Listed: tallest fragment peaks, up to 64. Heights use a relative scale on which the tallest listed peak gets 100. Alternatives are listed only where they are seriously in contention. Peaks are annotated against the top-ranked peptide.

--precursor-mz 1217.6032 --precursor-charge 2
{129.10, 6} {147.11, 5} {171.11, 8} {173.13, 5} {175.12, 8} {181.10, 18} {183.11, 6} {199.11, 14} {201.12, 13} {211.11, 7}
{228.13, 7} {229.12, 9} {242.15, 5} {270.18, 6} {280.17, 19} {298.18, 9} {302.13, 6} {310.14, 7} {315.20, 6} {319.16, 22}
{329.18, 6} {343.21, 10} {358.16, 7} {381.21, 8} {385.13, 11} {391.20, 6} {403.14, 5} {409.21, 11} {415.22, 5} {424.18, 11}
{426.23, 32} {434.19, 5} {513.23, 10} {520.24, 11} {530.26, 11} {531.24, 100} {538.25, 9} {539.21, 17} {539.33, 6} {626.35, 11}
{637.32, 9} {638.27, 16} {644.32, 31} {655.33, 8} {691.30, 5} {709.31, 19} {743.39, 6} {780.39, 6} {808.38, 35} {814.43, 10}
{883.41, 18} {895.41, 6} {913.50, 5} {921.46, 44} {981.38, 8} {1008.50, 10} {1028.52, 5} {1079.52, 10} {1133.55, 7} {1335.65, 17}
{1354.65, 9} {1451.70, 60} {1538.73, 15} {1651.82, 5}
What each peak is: y5+ (531.24), y14+ (1451.70), int PTVQ (426.23), y6+ (644.32), y3+ (319.16), int PTV-H2O (280.17), int PT-H2O (181.10), int PPNDD (539.21), int PPNDDV (638.27), y15+ (1538.73), int PT (199.11), a2+ (201.12), int PTVQLS (626.35), int PN[Deamidated]GD (385.13), int PPND (424.18), y8+ (814.43), y5-H2O+ (513.23), y13+ (1354.65), b2+ (229.12), int PTV (298.18), b5-H2O+ (538.25), b6-H2O+ (637.32), b6+ (655.33), int VA (171.11), b3+ (358.16), b2-H2O+ (211.11), int VQ (228.13), y7+ (743.39), int VAV (270.18), int TVQ (329.18), y3-NH3+ (302.13), y1-H2O+ (129.10), y9+ (913.50), y1+ (147.11), int QL (242.15), y10+ (1028.52), y16+ (1651.82), y4+ (434.19)
Call: EVEPTVQLSPPNDDVAVIPN[Deamidated]GDK 99%
Modified residues: deamidation on N20; Molecular formula: C105H168N26O40; Calculated monoisotopic mass: 2433.1911 Da; Error: +0.3 ppm; Explained intensity: 65%; Bonds covered: 16 of 22; Species: Spodoptera frugiperda; Residues the ladder does not order: E1-V2, P4-V6, P11-D13, G21-D22

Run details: The study's record names Spodoptera frugiperda and Trichoplusia ni. Experimental condition: strain: Sf21; material: cells; extract: tryptic peptides, high pH reversed-phase prefractionated; method: MaxQuant Andromeda peak list, HCD FTMS. The digestion used trypsin. Fragments with a clear isotope pattern were recalculated as singly charged ions.